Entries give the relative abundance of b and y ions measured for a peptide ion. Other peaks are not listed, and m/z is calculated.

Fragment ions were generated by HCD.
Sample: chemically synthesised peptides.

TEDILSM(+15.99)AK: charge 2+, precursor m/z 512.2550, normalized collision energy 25
147.113|6 "y1"; 218.150|3 "y2"; 231.098|77 "b2"; 346.124|51 "b3"; 365.185|4 "y3"; 452.217|34 "y4"; 459.209|18 "b4"; 461.731|2 "y8^2+"
565.301|61 "y5"; 572.293|5 "b5"; 659.325|3 "b6"; 678.385|22 "y6"; 793.412|100 "y7"; 922.455|4 "y8"

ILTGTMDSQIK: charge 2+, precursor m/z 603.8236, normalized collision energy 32
147.113|8 "y1"; 227.175|41 "b2"; 260.197|4 "y2"; 328.223|5 "b3"; 361.181|1 "y6^2+"; 385.245|1 "b4"; 388.255|3 "y3"; 411.705|2 "y7^2+"
475.287|13 "y4"; 490.740|2 "y9^2+"; 547.282|1 "y10^2+"; 590.314|12 "y5"; 721.355|13 "y6"; 822.403|12 "y7"; 879.424|32 "y8"; 947.450|1 "b9"
980.472|100 "y9"; 1060.534|1 "b10"; 1093.556|12 "y10"

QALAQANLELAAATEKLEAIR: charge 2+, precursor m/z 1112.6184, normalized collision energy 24
175.119|47 "y1"; 313.187|28 "b3"; 512.283|20 "b5"; 583.320|25 "b6"; 601.367|22 "y5"; 729.462|26 "y6"; 956.529|58 "y18^2+"; 959.552|51 "y8"
1013.071|51 "y19^2+"; 1030.589|48 "y9"; 1101.626|100 "y10"; 1123.611|43 "b11"; 1172.663|89 "y11"; 1285.747|91 "y12"; 1414.790|64 "y13"; 1527.874|40 "y14"
1641.917|52 "y15"; 1712.954|64 "y16"

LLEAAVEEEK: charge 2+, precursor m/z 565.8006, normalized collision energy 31
147.113|36 "y1"; 227.175|80 "b2"; 276.155|8 "y2"; 356.218|18 "b3"; 388.195|3 "y7^2+"; 405.198|16 "y3"; 427.255|4 "b4"; 509.259|5 "y9^2+"
534.241|31 "y4"; 633.309|28 "y5"; 704.346|30 "y6"; 775.383|51 "y7"; 904.426|100 "y8"; 1017.510|18 "y9"

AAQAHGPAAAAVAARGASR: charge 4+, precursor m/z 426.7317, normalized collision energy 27
143.081|22 "b2"; 175.119|4 "y1"; 262.151|1 "y2"; 263.156|1 "y8^3+"; 268.632|1 "b6^2+"; 271.140|4 "b3"; 309.178|3 "y6^2+"; 317.159|3 "b7^2+"
333.188|1 "y3"; 334.193|1 "y11^3+"; 344.696|24 "y7^2+"; 352.677|6 "b8^2+"; 388.196|5 "b9^2+"; 390.223|6 "y13^3+"; 394.230|41 "y8^2+"; 409.230|1 "y14^3+"
423.714|2 "b10^2+"; 429.749|72 "y9^2+"; 454.916|54 "y15^3+"; 465.267|68 "y10^2+"; 478.596|24 "y16^3+"; 500.786|44 "y11^2+"; 521.282|23 "y17^3+"; 536.305|20 "y12^2+"
544.961|55 "y18^3+"; 584.831|49 "y13^2+"; 613.342|100 "y14^2+"; 633.310|7 "b7"; 681.871|23 "y15^2+"; 704.347|17 "b8"; 717.390|9 "y16^2+"; 775.385|13 "b9"
846.422|6 "b10"; 917.459|2 "b11"

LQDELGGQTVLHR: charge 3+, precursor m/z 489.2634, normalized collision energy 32
156.593|2 "y2^2+"; 175.119|44 "y1"; 213.135|5 "y3^2+"; 242.150|42 "b2"; 262.669|4 "y4^2+"; 312.178|54 "y2"; 313.193|9 "y5^2+"; 357.177|11 "b3"
377.222|3 "y6^2+"; 405.733|11 "y7^2+"; 425.262|100 "y3"; 434.243|44 "y8^2+"; 486.219|13 "b4"; 490.785|36 "y9^2+"; 524.330|50 "y4"; 555.307|8 "y10^2+"
599.304|6 "b5"; 612.820|28 "y11^2+"; 625.378|77 "y5"; 656.325|3 "b6"; 676.849|6 "y12^2+"; 713.346|2 "b7"; 753.437|11 "y6"; 810.458|26 "y7"
841.405|2 "b8"; 867.480|83 "y8"; 942.453|1 "b9"; 980.564|17 "y9"; 1109.606|3 "y10"; 1224.633|1 "y11"

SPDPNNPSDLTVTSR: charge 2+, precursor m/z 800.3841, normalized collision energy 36
175.119|9 "y1"; 185.092|15 "b2"; 262.151|4 "y2"; 300.119|25 "b3"; 363.199|10 "y3"; 397.172|1 "b4"; 462.267|7 "y4"; 488.259|4 "y9^2+"
511.215|6 "b5"; 545.280|1 "y10^2+"; 563.315|15 "y5"; 625.258|6 "b6"; 650.828|8 "y12^2+"; 676.399|29 "y6"; 756.868|1 "y14^2+"; 791.426|10 "y7"
878.458|13 "y8"; 924.369|1 "b9"; 975.511|100 "y9"; 1089.553|22 "y10"; 1203.596|11 "y11"; 1300.649|26 "y12"; 1415.676|5 "y13"

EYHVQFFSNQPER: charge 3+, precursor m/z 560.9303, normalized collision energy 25
175.119|11 "y1"; 201.111|12 "y3^2+"; 265.140|2 "y4^2+"; 304.162|3 "y2"; 322.162|4 "y5^2+"; 329.153|2 "b5^2+"; 365.678|6 "y6^2+"; 401.214|100 "y3"
402.687|7 "b6^2+"; 430.172|7 "b3"; 439.212|5 "y7^2+"; 476.222|7 "b7^2+"; 512.746|1 "y8^2+"; 519.738|5 "b8^2+"; 529.241|4 "b4"; 529.273|21 "y4"
576.759|7 "b9^2+"; 640.788|9 "b10^2+"; 643.316|33 "y5"; 657.299|23 "b5"; 694.839|1 "y11^2+"; 730.348|62 "y6"; 776.371|4 "y12^2+"; 804.367|47 "b6"
877.416|9 "y7"; 951.436|16 "b7"; 1024.485|3 "y8"; 1038.468|8 "b8"; 1152.511|5 "b9"; 1280.569|2 "b10"

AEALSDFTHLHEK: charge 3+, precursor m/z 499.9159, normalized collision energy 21
147.113|1 "y1"; 201.087|30 "b2"; 272.124|8 "b3"; 276.155|1 "y2"; 382.706|1 "y6^2+"; 385.208|1 "b4"; 413.214|1 "y3"; 456.240|1 "y7^2+"
472.240|1 "b5"; 513.754|2 "y8^2+"; 526.298|1 "y4"; 557.270|19 "y9^2+"; 613.812|20 "y10^2+"; 649.330|100 "y11^2+"; 663.357|1 "y5"; 713.852|7 "y12^2+"
764.405|1 "y6"; 911.473|1 "y7"; 1113.532|1 "y9"

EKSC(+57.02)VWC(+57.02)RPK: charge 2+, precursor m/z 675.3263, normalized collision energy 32
244.166|18 "y2"; 258.145|11 "b2"; 345.177|13 "b3"; 400.267|15 "y3"; 503.241|13 "y7^2+"; 546.758|26 "y8^2+"; 553.747|4 "b8^2+"; 560.297|32 "y4"
602.273|11 "b9^2+"; 610.805|26 "y9^2+"; 746.377|87 "y5"; 845.445|30 "y6"; 1005.476|37 "y7"; 1092.508|100 "y8"; 1106.487|4 "b8"